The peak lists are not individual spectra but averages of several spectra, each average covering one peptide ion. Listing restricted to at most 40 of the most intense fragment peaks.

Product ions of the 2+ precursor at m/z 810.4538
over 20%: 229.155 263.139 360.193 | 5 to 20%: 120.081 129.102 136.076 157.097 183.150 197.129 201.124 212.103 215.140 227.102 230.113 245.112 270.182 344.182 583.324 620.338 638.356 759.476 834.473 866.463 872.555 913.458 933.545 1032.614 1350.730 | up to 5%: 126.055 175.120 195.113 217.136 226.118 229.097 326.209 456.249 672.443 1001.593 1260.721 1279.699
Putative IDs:
- [+43.0058]-LIADYELSALLVTR (confident)
Monoisotopic mass: 1618.8930 Da
Bond coverage: 9 of 13
Protein match: Bifunctional protein HldE (hldE, P76658)
Residues: 219-232
Residues the ladder does not order: A9-T13
Peak assignments:
ion	m/z
a1	129.102
imm(Y)	136.076
b1	157.097
y1	175.120
b2	270.182
b4	456.249
y6	672.443
y7	759.476
y8	872.555
y9	1001.593
y11	1279.699
y12	1350.730

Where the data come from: Source organism: Escherichia coli. These are HCD spectra.